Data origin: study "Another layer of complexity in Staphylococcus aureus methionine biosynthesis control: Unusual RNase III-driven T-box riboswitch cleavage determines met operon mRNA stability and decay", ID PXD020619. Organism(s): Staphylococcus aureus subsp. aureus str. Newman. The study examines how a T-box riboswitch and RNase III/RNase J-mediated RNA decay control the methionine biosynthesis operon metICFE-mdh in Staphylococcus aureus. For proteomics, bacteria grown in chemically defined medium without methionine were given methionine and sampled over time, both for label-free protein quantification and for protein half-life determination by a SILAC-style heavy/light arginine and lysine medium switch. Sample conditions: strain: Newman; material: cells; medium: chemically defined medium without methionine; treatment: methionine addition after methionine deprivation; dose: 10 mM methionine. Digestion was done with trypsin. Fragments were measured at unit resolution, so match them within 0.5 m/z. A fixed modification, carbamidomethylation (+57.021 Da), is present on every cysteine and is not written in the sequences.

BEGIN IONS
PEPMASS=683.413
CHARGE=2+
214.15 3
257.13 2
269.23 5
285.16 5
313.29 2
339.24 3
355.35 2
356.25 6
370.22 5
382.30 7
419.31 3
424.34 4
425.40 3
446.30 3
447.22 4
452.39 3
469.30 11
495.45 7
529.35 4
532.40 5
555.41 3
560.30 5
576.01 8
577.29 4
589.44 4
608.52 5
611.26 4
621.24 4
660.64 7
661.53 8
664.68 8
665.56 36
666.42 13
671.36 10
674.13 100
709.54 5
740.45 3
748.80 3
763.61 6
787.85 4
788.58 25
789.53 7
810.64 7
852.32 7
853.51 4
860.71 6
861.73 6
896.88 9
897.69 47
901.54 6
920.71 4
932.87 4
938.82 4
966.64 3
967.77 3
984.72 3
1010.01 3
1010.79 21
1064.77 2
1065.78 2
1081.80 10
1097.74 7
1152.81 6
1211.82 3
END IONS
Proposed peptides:
  VNAAISTTLLINK[+8.0142], 99%
Mods: a heavy SILAC label on K13
Calculated mass: 1364.8119 Da
Matched intensity: 52%
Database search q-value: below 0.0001
Source protein: 5'-methylthioadenosine/S-adenosylhomocysteine nucleosidase (mtnN, A6QHE1)
Precursor neutral mass: 1364.811 Da
Interpreted peaks:
| m/z | ion |
|---|---|
| 674.13 | p-H2O 2+ |
| 897.69 | y8 |
| 1010.79 | y9 |
| 469.30 | b5 |
| 1081.80 | y10 |
| 810.64 | y7 |
| 1097.74 | b11 |
| 382.30 | y3 |
| 495.45 | y4 |
| 1152.81 | y11 |
| 356.25 | b4 |
| 608.52 | y5 |
| 269.23 | y2 |
| 709.54 | y6 |
| 285.16 | b3 |
| 984.72 | b10 |
| 740.45 | b8-H2O |
| 966.64 | b10-H2O |
| 452.39 | b5-NH3 |
| 214.15 | b2 |
| 1211.82 | b12 |
| 339.24 | b4-NH3 |
| 1064.77 | y10-NH3 |